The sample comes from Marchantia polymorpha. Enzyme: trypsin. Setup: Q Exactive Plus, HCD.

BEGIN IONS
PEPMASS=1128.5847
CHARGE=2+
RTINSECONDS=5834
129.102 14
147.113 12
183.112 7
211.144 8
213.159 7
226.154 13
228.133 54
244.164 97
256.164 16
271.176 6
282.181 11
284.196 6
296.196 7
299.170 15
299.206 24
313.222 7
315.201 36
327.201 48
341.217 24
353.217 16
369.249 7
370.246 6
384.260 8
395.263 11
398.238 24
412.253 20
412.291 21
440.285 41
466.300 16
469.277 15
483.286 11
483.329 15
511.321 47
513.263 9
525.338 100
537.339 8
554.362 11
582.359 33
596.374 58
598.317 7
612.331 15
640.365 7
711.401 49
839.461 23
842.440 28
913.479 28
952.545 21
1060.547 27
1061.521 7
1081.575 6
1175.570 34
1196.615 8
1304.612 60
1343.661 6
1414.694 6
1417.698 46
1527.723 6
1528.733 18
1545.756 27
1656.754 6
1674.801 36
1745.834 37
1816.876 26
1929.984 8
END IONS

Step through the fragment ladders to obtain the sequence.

Precursor m/z 1128.5847, charge 2+, neutral mass 2255.155 Da.

We read the y series from the C-terminus, starting from water plus a proton (19.018):
y1 147.113: +128.095 = K
y2 244.164: +97.051 = P
y3 315.201: +71.037 = A
y5 525.338: +210.137 = possibly L/I + P
y6 596.374: +71.036 = A
y8 842.440: +246.066 = possibly D + M
y9 913.479: +71.039 = A
y10 1060.547: +147.068 = F
y11 1175.570: +115.023 = D
y12 1304.612: +129.042 = E
y13 1417.698: +113.086 = L/I
y15 1674.801: +257.103 = possibly A + W, or C(+57.02) + P, or E + Q
y16 1745.834: +71.033 = A
y17 1816.876: +71.042 = A
Spacing between the final y ion and MH+: 439.29 = an unassigned stretch

From the N-terminus, the b series, with one proton (1.007) as its origin:
b(n) 228.133: +227.126 = possibly A + R, or L/I + N, or Q + V
b(n) 327.201: +99.068 = V
b(n) 440.285: +113.084 = L/I
b(n) 511.321: +71.036 = A
b(n) 582.359: +71.038 = A
b(n) 711.401: +129.042 = E
b(n) 839.461: +128.060 = Q
b(n) 952.545: +113.084 = L/I
b(n) 1081.575: +129.030 = E
b(n) 1196.615: +115.040 = D
b(n) 1545.756: +349.141 = possibly W + Y

Between the cleavages of b 1545.756 and y 842.440, by the precursor mass: 131.03 = M
Between the cleavages of b 1545.756 and y 596.374, by the precursor mass: 115.04 = D

Result: [gap 227.126]VLAAEQLEDFAMDA[gap 210.137]APK, incomplete where a mass is shown. Read L as L or I.

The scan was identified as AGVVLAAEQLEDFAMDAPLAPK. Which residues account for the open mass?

227.126 Da is AGV, whose residues add up to 227.127.
210.137 Da is PL, whose residues add up to 210.137.
Total: 2255.151 Da calculated, 2255.155 Da from the precursor.

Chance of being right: 99%
Matched peaks:
525.338	y5
244.164	y2
1304.612	y12
596.374	y6
228.133	b3
711.401	b8
327.201	b4
511.321	b6
1417.698	y13
440.285	b5
1745.834	y16
315.201	y3
1674.801	y15
1175.570	y11
582.359	b7
842.440	y8
913.479	y9
1060.547	y10
1545.756	b15
1816.876	y17
299.206	a4
839.461	b9
952.545	b10
412.291	a5
1528.733	b15-NH3
256.164	internal GVV
353.217	internal APLA
483.329	a6
129.102	y1-H2O
226.154	y2-H2O
147.113	y1
282.181	internal APL
554.362	a7
1196.615	b12
211.144	internal PL
369.249	internal GVVL
213.159	internal VL
1081.575	b11
284.196	internal VLA